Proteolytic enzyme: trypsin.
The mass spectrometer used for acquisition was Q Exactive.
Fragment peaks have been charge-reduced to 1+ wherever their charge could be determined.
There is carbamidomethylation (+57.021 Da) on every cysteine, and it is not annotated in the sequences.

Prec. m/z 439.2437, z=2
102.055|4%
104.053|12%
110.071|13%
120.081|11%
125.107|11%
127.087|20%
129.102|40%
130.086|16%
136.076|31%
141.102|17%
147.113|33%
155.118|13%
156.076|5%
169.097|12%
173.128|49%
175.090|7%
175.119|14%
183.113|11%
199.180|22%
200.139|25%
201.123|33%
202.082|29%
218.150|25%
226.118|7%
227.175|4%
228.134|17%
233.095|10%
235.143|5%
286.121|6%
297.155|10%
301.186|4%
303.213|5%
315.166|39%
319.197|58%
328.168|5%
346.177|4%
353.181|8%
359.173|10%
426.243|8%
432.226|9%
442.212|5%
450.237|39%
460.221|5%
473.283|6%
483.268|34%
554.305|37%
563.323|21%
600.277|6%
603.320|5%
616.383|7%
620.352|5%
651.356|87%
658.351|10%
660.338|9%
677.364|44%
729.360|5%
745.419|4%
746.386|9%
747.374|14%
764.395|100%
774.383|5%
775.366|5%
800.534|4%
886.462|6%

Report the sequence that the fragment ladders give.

The precursor m/z of 439.2437 at charge 2+ translates to a neutral mass of 876.473 Da.

The y ions, taken from the C-terminus, build up from water plus a proton (19.018):
y1 147.113: +128.095 = K
y2 218.150: +71.037 = A
y3 319.197: +101.047 = T
y4 450.237: +131.040 = M
y5 563.323: +113.086 = L/I
y6 677.364: +114.041 = N
y7 764.395: +87.031 = S
Subtracting the last y ion from MH+: 113.09 = L/I

b ladder from the N-terminus, baseline proton = 1.007:
b2 201.123: +200.116 = a gap that could be L/I + S, or T + V
b3 315.166: +114.043 = N
b(n) 660.338: +345.172 = an unread stretch
What is left from the last b ion to MH+ less water: 199.13 = a gap that could be A + K

The peptide LSNLMTAK is the match, with a theoretical mass of 876.474 Da. Note that the steps do not separate L from I.

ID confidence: 99%
Ion assignments:
m/z 104.05: imm(M)
m/z 129.10: y1-H2O
m/z 130.09: y1-NH3
m/z 147.11: y1
m/z 173.13: a2
m/z 183.11: b2-H2O
m/z 200.14: y2-H2O
m/z 201.12: b2
m/z 202.08: int SN
m/z 218.15: y2
m/z 228.13: int NL
m/z 233.10: int MT
m/z 297.16: b3-H2O
m/z 301.19: y3-H2O
m/z 315.17: b3
m/z 319.20: y3
m/z 328.17: int LMT-H2O
m/z 346.18: int LMT
m/z 359.17: int NLM
m/z 432.23: y4-H2O
m/z 450.24: y4
m/z 460.22: int NLMT
m/z 563.32: y5
m/z 660.34: b6
m/z 677.36: y6
m/z 746.39: y7-H2O
m/z 747.37: y7-NH3
m/z 764.40: y7